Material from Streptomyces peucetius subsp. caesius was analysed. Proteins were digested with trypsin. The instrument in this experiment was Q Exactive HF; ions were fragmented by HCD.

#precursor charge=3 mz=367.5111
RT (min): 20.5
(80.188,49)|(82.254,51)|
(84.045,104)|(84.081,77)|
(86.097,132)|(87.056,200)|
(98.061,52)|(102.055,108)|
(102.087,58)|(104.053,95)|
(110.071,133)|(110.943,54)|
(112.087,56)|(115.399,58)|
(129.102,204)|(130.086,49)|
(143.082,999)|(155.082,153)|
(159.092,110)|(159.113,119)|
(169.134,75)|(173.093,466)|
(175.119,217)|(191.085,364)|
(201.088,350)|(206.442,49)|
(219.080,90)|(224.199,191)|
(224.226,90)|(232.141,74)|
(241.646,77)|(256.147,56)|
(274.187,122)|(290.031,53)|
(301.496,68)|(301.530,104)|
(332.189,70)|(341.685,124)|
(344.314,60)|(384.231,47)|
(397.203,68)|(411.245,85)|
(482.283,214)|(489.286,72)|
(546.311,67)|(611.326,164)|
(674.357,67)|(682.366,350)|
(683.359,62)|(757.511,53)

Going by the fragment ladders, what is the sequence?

From precursor m/z 367.5111 and charge 3+, the neutral mass comes to 1099.511 Da.

For the y series, read from the C-terminus and start from water plus a proton (19.018):
y1 175.119: +156.101 = R
y2 274.187: +99.068 = V
y3 411.245: +137.058 = H
y4 482.283: +71.038 = A
y5 611.326: +129.043 = E
y6 682.366: +71.040 = A
What is left from the last y ion to MH+: 418.15 = unidentified residues

Putting the steps together: <gap 418.15>AEAHVR. This is not a full sequence.

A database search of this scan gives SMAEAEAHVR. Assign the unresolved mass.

418.15 = SMAE (calculated 418.152)
Peptide mass: 1099.508 Da (calculated).

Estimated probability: 99%
Peak annotations: immonium E-H2O = 84.045, immonium E = 102.055, immonium M = 104.053, immonium H = 110.071, immonium R-NH3 = 112.087, y1 = 175.119, a2 = 191.085, b2 = 219.080, y4++ = 241.646, y2 = 274.187, y6++ = 341.685, y7-H2O++ = 397.203, y3 = 411.245, y4 = 482.283, y5 = 611.326, y6 = 682.366